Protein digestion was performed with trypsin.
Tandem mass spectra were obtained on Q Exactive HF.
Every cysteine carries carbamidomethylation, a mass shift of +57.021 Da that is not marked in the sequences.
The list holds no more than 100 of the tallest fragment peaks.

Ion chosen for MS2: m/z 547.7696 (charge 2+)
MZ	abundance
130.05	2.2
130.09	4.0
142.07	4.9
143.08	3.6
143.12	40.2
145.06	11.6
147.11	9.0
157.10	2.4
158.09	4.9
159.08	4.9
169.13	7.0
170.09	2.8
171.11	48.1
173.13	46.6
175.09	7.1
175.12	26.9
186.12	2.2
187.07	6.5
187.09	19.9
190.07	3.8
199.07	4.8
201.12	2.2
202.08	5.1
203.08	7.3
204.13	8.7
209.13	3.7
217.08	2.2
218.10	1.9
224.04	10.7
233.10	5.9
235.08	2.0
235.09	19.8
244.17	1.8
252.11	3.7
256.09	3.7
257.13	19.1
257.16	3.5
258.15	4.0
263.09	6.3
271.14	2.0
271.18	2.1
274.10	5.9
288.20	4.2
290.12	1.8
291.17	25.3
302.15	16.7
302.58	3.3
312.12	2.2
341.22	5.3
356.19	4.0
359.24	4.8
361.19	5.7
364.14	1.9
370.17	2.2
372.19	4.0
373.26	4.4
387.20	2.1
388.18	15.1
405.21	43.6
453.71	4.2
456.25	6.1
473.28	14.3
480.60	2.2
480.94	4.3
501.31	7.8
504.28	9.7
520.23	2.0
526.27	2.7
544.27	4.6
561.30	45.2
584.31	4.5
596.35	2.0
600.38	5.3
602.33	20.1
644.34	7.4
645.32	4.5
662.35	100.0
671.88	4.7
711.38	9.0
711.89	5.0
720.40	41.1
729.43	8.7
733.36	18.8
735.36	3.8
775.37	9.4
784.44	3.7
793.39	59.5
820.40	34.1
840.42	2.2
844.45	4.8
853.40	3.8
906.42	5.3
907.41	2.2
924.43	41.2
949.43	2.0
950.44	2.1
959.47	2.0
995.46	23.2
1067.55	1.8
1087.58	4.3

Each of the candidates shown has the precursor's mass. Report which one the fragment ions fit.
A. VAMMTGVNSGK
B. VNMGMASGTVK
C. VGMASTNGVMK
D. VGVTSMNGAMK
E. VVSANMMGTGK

VAMMTGVNSGK (A). b and y ions that find a matching peak: 12 for A, 2 for B, 3 for C, 3 for D and 3 for E.

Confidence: confident, 99%
Peak annotations:
662.35 y7
793.39 y8
171.11 b2
561.30 y6
405.21 y4
924.43 y9
143.12 a2
291.17 y3
995.46 y10
235.09 MM-CO internal
302.15 b3
388.18 y4-NH3
145.06 SG internal
504.28 y5
775.37 y8-H2O
147.11 y1
204.13 y2
644.34 y7-H2O
203.08 AM internal
175.09 AM-CO internal
263.09 MM internal
233.10 MT internal
906.42 y9-H2O
202.08 NS internal
159.08 TG internal
544.27 y6-NH3
645.32 y7-NH3
453.71 y9-H2O++
258.15 TGV internal
372.19 TGVN internal
130.09 y1-NH3
157.10 GV internal
186.12 y2-H2O
907.41 y9-NH3
387.20 y4-H2O
271.14 GVN internal
364.14 MMT internal
290.12 MTG internal